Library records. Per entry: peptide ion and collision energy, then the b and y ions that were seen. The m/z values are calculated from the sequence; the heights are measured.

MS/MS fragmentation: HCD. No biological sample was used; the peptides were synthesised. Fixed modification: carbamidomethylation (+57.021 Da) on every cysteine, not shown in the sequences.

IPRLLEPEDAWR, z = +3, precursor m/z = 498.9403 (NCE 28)
175.119 | 5 <y1>
211.144 | 1 <b2>
240.668 | 2 <b4++>
274.135 | 1 <y4++>
297.210 | 3 <b5++>
361.198 | 5 <y2>
361.732 | 15 <b6++>
367.245 | 2 <b3>
387.182 | 100 <y6++>
410.258 | 6 <b7++>
432.235 | 15 <y3>
474.779 | 3 <b8++>
480.329 | 9 <b4>
532.293 | 2 <b9++>
547.262 | 42 <y4>
567.811 | 22 <b10++>
593.413 | 18 <b5>
642.838 | 5 <y10++>
660.851 | 22 <b11++>
676.305 | 21 <y5>
691.365 | 90 <y11++>
722.456 | 77 <b6>
773.358 | 61 <y6>
902.400 | 3 <y7>
948.551 | 1 <b8>
1063.578 | 1 <b9>

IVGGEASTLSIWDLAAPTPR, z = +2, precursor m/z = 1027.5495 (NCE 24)
175.119 | 19 <y1>
213.160 | 20 <b2>
272.172 | 20 <y2>
456.245 | 17 <b5>
470.272 | 99 <y4>
541.309 | 91 <y5>
612.346 | 26 <y6>
614.314 | 17 <b7>
828.446 | 21 <b9>
840.457 | 36 <y8>
1026.537 | 94 <y9>
1139.621 | 43 <y10>
1226.653 | 100 <y11>
1339.737 | 41 <y12>
1598.854 | 22 <y15>

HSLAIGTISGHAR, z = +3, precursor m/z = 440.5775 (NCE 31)
175.119 | 23 <y1>
192.111 | 8 <y3++>
220.622 | 5 <y4++>
225.098 | 17 <b2>
246.156 | 9 <y2>
264.138 | 17 <y5++>
320.680 | 8 <y6++>
338.182 | 8 <b3>
340.690 | 6 <b7++>
383.215 | 7 <y3>
409.219 | 26 <b4>
440.748 | 21 <b9++>
522.303 | 15 <b5>
527.268 | 100 <y5>
579.325 | 18 <b6>
640.353 | 22 <y6>
680.373 | 23 <b7>
741.400 | 7 <y7>
798.422 | 14 <y8>

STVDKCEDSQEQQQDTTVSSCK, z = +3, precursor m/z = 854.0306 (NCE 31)
189.087 | 23 <b2>
307.143 | 19 <y2>
394.175 | 38 <y3>
481.208 | 100 <y4>
511.708 | 9 <b9++>
580.276 | 31 <y5>
640.259 | 14 <b11++>
681.324 | 25 <y6>
782.371 | 29 <y7>
820.351 | 15 <b7>
897.398 | 63 <y8>
935.378 | 33 <b8>
935.392 | 33 <y16++>
1022.410 | 14 <b9>
1025.457 | 59 <y9>
1150.468 | 21 <b10>
1153.515 | 23 <y10>
1279.511 | 25 <b11>
1281.574 | 21 <y11>

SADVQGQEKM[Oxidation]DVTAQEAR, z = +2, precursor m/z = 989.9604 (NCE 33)
159.076 | 19 <b2>
246.156 | 46 <y2>
274.103 | 100 <b3>
373.172 | 23 <b4>
501.230 | 20 <b5>
503.257 | 21 <y4>
574.294 | 22 <y5>
675.342 | 49 <y6>
739.849 | 19 <y13++>
774.410 | 29 <y7>
803.878 | 20 <y14++>
853.412 | 28 <y15++>
889.437 | 29 <y8>
1036.473 | 36 <y9>
1164.568 | 23 <y10>
1478.690 | 25 <y13>

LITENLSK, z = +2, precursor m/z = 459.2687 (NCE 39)
147.113 | 22 <y1>
227.175 | 23 <b2>
234.145 | 86 <y2>
328.223 | 1 <b3>
347.229 | 40 <y3>
461.272 | 50 <y4>
571.309 | 2 <b5>
590.314 | 22 <y5>
691.362 | 100 <y6>
804.446 | 14 <y7>

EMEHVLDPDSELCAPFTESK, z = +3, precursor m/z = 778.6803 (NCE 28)
147.113 | 3 <y1>
234.145 | 12 <y2>
354.682 | 11 <y6++>
363.187 | 5 <y3>
390.200 | 3 <y7++>
464.235 | 11 <y4>
470.216 | 8 <y8++>
526.758 | 9 <y9++>
527.192 | 6 <b4>
533.729 | 3 <b9++>
577.245 | 9 <b10++>
611.304 | 6 <y5>
626.260 | 16 <b5>
641.766 | 17 <b11++>
698.308 | 9 <b12++>
708.356 | 97 <y6>
739.344 | 15 <b6>
740.835 | 5 <y13++>
779.393 | 100 <y7>
813.842 | 2 <b14++>
854.371 | 50 <b7>
939.424 | 94 <y8>
1052.508 | 24 <y9>
1066.451 | 12 <b9>
1153.483 | 7 <b10>
1181.551 | 3 <y10>
1268.583 | 2 <y11>
1282.526 | 31 <b11>
1395.610 | 9 <b12>
1555.640 | 1 <b13>
1626.677 | 1 <b14>

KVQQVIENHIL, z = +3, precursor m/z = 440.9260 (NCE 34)
132.102 | 100 <y1>
178.618 | 3 <b3++>
228.171 | 11 <b2>
242.648 | 12 <b4++>
245.186 | 5 <y2>
292.182 | 2 <b5++>
356.229 | 34 <b3>
369.711 | 4 <y6++>
382.245 | 32 <y3>
413.245 | 2 <b7++>
484.288 | 86 <b4>
496.288 | 18 <y4>
538.796 | 4 <b9++>
583.356 | 71 <b5>
596.838 | 1 <y10++>
625.330 | 40 <y5>
696.440 | 3 <b6>
738.414 | 23 <y6>
939.526 | 2 <b8>

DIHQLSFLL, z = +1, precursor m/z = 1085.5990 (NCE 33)
366.177 | 90 <b3>
494.236 | 100 <b4>
607.320 | 52 <b5>
694.352 | 28 <b6>
841.420 | 18 <b7>

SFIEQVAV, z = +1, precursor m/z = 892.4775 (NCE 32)
235.108 | 100 <b2>
348.192 | 57 <b3>
477.234 | 35 <b4>
605.293 | 16 <b5>
704.361 | 15 <b6>

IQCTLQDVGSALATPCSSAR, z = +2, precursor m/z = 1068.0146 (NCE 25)
175.119 | 3 <y1>
242.150 | 7 <b2>
246.156 | 2 <y2>
333.188 | 2 <y3>
402.181 | 8 <b3>
420.220 | 2 <y4>
503.228 | 10 <b4>
616.312 | 8 <b5>
677.304 | 100 <y6>
744.371 | 8 <b6>
778.351 | 53 <y7>
849.388 | 43 <y8>
859.398 | 12 <b7>
947.443 | 5 <y18++>
958.466 | 19 <b8>
962.472 | 27 <y9>
1011.473 | 2 <y19++>
1015.488 | 7 <b9>
1033.510 | 17 <y10>
1102.520 | 3 <b10>
1120.542 | 15 <y11>
1173.557 | 9 <b11>
1177.563 | 69 <y12>
1276.631 | 16 <y13>
1286.641 | 10 <b12>
1357.678 | 10 <b13>
1391.658 | 19 <y14>
1458.726 | 13 <b14>
1519.717 | 18 <y15>
1632.801 | 2 <y16>
1733.849 | 2 <y17>